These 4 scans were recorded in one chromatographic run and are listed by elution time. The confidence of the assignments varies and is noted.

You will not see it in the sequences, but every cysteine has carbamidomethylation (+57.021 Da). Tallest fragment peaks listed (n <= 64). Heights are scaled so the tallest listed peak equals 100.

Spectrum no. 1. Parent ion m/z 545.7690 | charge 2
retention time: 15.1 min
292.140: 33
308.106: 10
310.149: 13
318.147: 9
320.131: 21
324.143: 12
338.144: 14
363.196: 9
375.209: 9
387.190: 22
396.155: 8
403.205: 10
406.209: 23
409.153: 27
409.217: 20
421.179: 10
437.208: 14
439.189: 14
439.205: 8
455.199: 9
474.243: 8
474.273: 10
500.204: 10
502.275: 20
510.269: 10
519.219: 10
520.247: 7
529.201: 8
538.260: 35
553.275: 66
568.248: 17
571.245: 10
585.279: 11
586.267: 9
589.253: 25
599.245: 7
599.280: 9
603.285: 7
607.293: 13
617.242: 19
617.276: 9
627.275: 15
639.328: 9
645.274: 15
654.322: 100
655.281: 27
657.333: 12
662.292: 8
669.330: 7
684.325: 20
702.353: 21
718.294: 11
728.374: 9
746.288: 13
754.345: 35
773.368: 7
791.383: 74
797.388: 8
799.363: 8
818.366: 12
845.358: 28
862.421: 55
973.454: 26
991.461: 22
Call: VEAHTFCVK, probability 99%
What each peak is: internal AHT-H2O 292.140, internal FC 308.106, internal AHT 310.149, internal EAH-H2O 320.131, internal EAH 338.144, y6-H2O++ 387.190, y3 406.209, internal TFC 409.153, a4 409.217, b4 437.208, internal EAHT 439.189, b5-H2O 520.247, b5 538.260, y4 553.275, y5 654.322, y6-H2O 773.368, y6 791.383, b7 845.358, y7 862.421, y8-H2O 973.454, y8 991.461

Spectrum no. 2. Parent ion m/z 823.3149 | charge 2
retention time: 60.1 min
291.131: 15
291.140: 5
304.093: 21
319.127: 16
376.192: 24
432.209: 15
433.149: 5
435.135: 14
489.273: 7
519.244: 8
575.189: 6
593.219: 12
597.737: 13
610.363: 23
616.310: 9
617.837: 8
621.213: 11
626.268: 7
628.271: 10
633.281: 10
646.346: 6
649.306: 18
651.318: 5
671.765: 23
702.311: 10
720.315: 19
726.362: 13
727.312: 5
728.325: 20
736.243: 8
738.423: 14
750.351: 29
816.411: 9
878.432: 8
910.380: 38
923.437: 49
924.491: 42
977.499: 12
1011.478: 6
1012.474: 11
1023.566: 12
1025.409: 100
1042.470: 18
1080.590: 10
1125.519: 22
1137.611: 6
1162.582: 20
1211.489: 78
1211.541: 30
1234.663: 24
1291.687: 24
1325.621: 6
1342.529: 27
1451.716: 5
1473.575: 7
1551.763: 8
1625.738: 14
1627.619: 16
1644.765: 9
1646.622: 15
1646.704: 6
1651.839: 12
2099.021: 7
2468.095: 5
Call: DGMMWDCTCIGSGR, probability 99%
What each peak is: b3 304.093, y4 376.192, internal MWD 433.149, b4 435.135, y5 489.273, a5 593.219, y10-NH3++ 597.737, b5 621.213, y6 649.306, y11++ 671.765, b6 736.243, y7 750.351, y8 910.380, y9 1025.409, y10 1211.489, y11 1342.529, y12 1473.575

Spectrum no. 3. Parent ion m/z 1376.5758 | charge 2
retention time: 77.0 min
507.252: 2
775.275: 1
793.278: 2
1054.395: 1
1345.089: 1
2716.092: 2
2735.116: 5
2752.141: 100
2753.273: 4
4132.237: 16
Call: ENCM[+15.9949]EINFNEQDYVNDTICSLK, probability 60%
What each peak is: y4 507.252, b6-H2O 775.275, b6 793.278, b8 1054.395, parent 2752.141

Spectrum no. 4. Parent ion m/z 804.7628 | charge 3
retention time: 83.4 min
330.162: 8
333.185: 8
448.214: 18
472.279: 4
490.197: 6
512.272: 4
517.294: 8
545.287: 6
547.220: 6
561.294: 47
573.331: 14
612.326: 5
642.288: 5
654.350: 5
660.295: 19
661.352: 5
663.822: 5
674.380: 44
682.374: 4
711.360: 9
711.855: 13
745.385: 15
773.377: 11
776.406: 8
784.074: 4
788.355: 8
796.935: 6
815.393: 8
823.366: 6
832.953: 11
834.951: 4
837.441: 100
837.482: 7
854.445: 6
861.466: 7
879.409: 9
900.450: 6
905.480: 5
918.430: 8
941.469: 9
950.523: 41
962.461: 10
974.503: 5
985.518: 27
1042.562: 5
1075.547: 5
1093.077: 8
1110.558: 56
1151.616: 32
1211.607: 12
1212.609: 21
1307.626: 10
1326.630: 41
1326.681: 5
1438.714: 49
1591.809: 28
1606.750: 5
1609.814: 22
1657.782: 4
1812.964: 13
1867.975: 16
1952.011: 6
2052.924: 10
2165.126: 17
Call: VETITGFLIDATPLSGSHPTISR, probability 90%
What each peak is: b3 330.162, y5 573.331, y14-NH3++ 711.360, y14-NH3++ isotope 711.855, y15++ 776.406, y16++ 832.953, y8 854.445, b8 861.466, y9 941.469, y19++ 985.518, b22-H2O++ 1110.558, y11 1151.616, y14 1438.714, y19-H2O 1952.011

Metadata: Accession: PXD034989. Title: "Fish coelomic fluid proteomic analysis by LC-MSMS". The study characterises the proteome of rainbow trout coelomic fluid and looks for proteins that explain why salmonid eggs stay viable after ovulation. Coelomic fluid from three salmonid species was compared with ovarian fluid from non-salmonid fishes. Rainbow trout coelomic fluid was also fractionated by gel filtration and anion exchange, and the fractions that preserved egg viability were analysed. The digestion used trypsin. Acquired on timsTOF Pro.